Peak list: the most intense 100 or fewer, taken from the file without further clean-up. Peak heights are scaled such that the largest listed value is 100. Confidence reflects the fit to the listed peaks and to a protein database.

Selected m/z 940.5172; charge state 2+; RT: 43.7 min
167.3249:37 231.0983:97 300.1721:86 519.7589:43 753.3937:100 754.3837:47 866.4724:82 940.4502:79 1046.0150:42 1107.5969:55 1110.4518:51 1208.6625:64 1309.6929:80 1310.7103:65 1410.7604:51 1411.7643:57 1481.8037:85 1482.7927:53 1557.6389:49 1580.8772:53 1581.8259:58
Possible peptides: {"LWVATTTQLLGFSSSLR": "99%"}
Molecular formula: C86H138N22O25; Mass error: -0.3 ppm; Explained intensity: 53%; From protein: Uncharacterized protein (FEAC_30370, A0A0D8FPM5); Neutral mass: 1879.020 Da; Stretches of unproven order: L1-W2, Q8-L9, G11-R17
Matched peaks:
300.1721	b2
753.3937	y7
866.4724	y8
1107.5969	y10
1208.6625	y11
1309.6929	y12
1410.7604	y13
1411.7643	y13 M+1
1481.8037	y14
1580.8772	y15

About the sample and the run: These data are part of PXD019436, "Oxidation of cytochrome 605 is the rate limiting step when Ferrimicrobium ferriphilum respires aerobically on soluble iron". Sample organism: Ferrimicrobium acidiphilum DSM 19497. Sample conditions: strain: DSM 19497; material: cells. Digest: trypsin. Fragmentation was carried out by HCD, with Orbitrap Fusion as the instrument.